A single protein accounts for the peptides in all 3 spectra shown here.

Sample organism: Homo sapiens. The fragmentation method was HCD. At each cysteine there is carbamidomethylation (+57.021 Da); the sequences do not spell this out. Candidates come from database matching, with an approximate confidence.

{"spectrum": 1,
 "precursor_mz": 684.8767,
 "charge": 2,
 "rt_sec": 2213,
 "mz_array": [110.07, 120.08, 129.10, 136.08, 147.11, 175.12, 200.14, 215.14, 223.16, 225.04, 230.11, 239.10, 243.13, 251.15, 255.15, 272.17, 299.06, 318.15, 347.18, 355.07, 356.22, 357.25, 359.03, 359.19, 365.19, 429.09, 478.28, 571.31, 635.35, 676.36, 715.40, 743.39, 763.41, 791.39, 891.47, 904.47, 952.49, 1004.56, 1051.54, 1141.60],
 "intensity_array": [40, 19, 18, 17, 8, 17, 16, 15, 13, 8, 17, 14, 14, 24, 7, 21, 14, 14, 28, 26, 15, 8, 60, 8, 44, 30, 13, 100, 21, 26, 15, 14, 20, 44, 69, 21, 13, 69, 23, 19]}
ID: NLHLQQSYLPR
Est. probability: 0.99
Close rivals: none
Ion assignments:
110.07  imm H
136.08  imm Y
175.12  y(1)
200.14  a(2)
223.16  LH-CO internal
251.15  LH internal
255.15  y(2)-NH3
272.17  y(2)
347.18  b(3)-H2O
365.19  b(3)
478.28  b(4)
571.31  y(9)++
635.35  y(5)
676.36  p-NH3++
763.41  y(6)
891.47  y(7)
1004.56  y(8)
1141.60  y(9)

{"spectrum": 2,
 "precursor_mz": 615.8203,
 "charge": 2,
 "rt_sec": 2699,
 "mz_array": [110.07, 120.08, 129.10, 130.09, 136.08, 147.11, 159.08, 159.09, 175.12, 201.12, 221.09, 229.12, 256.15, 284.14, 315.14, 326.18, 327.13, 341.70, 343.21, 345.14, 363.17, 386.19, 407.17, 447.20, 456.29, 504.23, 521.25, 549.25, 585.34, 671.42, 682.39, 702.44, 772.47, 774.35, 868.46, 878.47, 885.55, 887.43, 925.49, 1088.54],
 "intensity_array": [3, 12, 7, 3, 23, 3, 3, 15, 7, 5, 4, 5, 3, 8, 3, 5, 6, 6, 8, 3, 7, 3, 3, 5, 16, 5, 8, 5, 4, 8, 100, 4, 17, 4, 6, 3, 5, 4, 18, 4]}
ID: AAYGWPELPAR
Est. probability: 0.99
Close rivals: none
Ion assignments:
136.08  imm Y
159.09  imm W
175.12  y(1)
221.09  YG internal
256.15  WP-CO internal
284.14  WP internal
326.18  y(3)-NH3
341.70  y(6)++
343.21  y(3)
363.17  b(4)
407.17  YGW internal
456.29  y(4)
504.23  YGWP internal
521.25  a(5)
549.25  b(5)
585.34  y(5)
682.39  y(6)
868.46  y(7)
925.49  y(8)
1088.54  y(9)

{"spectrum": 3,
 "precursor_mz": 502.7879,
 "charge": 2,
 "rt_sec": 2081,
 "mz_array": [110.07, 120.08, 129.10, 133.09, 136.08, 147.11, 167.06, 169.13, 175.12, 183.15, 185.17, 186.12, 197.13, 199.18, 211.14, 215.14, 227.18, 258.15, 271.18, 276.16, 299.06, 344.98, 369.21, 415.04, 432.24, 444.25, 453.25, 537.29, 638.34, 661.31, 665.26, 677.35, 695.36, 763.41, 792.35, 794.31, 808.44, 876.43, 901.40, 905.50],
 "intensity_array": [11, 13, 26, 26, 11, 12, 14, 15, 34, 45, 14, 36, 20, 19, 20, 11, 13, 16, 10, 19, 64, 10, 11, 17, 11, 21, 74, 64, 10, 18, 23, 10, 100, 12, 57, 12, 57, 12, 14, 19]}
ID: VPLGTPHQR
Est. probability: 0.99
Close rivals: none
Ion assignments:
110.07  imm H
169.13  a(2)
175.12  y(1)
183.15  PL-CO internal
197.13  b(2)
211.14  PL internal
369.21  PLGT internal
444.25  y(8)-H2O++
453.25  y(8)++
537.29  y(4)
638.34  y(5)
677.35  y(6)-H2O
695.36  y(6)
808.44  y(7)
905.50  y(8)

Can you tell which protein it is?
Stabilizer of axonemal microtubules 5 (SAXO5, Q8NA69).

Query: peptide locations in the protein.
AAYGWPELPAR (130-140), NLHLQQSYLPR (389-399), VPLGTPHQR (475-483).

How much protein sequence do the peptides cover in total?
31 of 505 residues, which is 6%.